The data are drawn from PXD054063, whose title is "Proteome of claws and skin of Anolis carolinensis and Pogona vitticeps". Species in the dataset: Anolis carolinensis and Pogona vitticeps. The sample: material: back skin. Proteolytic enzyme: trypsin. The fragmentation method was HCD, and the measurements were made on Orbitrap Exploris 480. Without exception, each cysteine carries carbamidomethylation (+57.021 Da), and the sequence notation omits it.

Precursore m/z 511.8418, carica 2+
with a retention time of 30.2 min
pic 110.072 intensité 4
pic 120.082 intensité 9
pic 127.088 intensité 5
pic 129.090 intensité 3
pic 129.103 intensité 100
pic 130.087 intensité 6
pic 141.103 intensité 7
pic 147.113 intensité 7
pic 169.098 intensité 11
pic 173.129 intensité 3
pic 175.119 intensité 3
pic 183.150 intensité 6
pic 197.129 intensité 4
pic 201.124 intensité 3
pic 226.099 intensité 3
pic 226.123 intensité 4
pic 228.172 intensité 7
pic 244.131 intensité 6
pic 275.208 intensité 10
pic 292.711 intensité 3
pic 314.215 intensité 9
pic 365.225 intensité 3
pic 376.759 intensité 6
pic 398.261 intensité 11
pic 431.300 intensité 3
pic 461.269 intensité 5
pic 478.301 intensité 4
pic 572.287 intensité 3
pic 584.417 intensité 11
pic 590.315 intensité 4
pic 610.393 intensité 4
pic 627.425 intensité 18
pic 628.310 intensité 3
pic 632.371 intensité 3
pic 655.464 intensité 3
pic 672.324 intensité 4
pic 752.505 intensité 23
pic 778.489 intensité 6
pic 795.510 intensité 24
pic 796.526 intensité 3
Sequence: KVPAPVLK(+43.01)K - leaning
Peak labels:
147.113: y1 +K
431.300: y3 +LK(+43.01)
627.425: y5 +PV
314.215: y5 2+
795.510: y7 +PA
398.261: y7 2+
228.172: b2 +KV
129.103: y1-H2O
130.087: y1-NH3
610.393: y5-NH3
778.489: y7-NH3